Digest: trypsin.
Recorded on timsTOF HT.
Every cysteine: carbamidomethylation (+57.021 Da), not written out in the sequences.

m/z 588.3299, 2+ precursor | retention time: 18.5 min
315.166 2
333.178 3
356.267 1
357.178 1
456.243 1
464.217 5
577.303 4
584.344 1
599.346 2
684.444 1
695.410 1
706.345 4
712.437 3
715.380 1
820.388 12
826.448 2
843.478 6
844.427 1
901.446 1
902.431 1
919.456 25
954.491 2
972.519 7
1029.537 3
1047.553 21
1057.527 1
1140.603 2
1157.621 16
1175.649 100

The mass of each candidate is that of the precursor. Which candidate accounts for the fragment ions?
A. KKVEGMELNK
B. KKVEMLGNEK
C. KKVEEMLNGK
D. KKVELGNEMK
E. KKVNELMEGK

Option E. Count of matched b and y ions: 5 for A, 5 for B, 6 for C, 5 for D and 13 for E.

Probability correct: 99%
Peak assignments: 333.178 y3 +EGK, 464.217 y4 +M, 577.303 y5 +L, 706.345 y6 +E, 820.388 y7 +N, 919.456 y8 +V, 1047.553 y9 +K, 356.267 b3 +KKV, 599.346 b5 +NE, 712.437 b6 +L, 843.478 b7 +M, 972.519 b8 +E, 1029.537 b9 +G, 315.166 y3-H2O, 901.446 y8-H2O, 902.431 y8-NH3, 695.410 b6-NH3, 826.448 b7-NH3, 684.444 a6, 1175.649 parent, 357.178 int. NEL, 456.243 int. VNEL